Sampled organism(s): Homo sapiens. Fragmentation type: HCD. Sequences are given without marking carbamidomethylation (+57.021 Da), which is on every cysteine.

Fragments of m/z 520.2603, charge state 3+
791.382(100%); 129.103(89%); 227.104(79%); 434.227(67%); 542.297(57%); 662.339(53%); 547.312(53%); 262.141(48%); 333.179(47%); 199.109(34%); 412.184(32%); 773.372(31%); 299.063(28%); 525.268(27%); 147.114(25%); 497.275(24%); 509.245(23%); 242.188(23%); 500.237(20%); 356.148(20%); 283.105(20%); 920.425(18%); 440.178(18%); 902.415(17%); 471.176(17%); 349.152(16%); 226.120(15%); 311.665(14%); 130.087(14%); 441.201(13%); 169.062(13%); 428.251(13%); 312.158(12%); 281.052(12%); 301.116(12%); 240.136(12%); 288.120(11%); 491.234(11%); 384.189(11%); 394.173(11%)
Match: LKEGNPEEDLTADK (prob. 99%)
Mods: none
Chemical formula: C65H107N17O27
Intensity explained: 80%
Taxon: Homo sapiens
Precursor neutral mass: 1557.759 Da
Ions assigned:
y(1)-H2O 129.103
y(1)-NH3 130.087
y(1) 147.114
internal PE-CO 199.109
internal PE 227.104
b(2) 242.188
y(2) 262.141
internal EGN-H2O 283.105
internal TAD 288.120
internal EGN 301.116
b(6)-NH3 2+ 311.665
y(3) 333.179
internal PEE 356.148
b(4) 428.251
y(4) 434.227
internal PEED 471.176
y(9)-H2O 2+ 500.237
y(9) 2+ 509.245
b(5)-NH3 525.268
b(5) 542.297
y(5) 547.312
y(6) 662.339
y(7)-H2O 773.372
y(7) 791.382
y(8)-H2O 902.415
y(8) 920.425